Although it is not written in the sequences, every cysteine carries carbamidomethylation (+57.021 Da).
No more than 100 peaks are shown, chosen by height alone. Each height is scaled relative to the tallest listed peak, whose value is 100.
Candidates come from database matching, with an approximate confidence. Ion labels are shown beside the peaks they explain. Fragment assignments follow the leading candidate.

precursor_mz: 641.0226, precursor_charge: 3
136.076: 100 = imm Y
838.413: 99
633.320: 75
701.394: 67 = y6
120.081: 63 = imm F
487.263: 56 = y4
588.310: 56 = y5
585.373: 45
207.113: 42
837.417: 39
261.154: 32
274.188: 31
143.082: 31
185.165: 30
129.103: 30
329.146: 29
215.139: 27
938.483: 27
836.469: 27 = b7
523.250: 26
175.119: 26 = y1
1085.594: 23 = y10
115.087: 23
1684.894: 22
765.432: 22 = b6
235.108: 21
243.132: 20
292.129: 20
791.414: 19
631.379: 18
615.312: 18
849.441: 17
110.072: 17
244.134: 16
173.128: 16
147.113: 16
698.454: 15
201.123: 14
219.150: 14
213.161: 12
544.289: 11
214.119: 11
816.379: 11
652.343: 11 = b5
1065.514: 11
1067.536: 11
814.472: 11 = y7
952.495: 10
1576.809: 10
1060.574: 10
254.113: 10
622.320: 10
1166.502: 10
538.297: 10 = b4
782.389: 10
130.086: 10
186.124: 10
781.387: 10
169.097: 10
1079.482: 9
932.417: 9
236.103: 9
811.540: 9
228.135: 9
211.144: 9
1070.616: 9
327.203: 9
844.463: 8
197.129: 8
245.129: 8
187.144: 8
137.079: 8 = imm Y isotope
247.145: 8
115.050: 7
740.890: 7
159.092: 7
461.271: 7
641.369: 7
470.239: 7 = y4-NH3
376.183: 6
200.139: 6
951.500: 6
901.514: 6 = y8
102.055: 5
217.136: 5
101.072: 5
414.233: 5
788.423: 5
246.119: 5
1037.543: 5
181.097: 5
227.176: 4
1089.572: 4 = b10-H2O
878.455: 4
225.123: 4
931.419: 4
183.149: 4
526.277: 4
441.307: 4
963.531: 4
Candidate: KYVFNLAPSSLLTPNTR (99%)
Molecular formula: C88H141N23O25 | Monoisotopic mass: 1920.0469 Da | Mass error: -0.5 ppm | Explained intensity: 28% | From protein: Adenylosuccinate synthetase (Tb11.02.1120, Q386E7) | Species: Trypanosoma brucei | Precursor neutral mass: 1920.046 Da | Residues whose order the peaks leave open: K1-F4, P8-S9, P14-T16

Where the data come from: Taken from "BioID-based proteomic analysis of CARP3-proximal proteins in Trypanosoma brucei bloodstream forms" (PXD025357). organism=Trypanosoma brucei. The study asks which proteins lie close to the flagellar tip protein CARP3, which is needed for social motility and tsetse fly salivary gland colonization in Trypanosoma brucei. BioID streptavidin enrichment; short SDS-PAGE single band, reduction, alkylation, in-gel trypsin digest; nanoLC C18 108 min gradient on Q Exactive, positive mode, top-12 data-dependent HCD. Sample details: material: cells; time: bloodstream form. The protease used was trypsin. Instrument | Q Exactive. Fragment peaks have been charge-reduced to 1+ wherever their charge could be determined.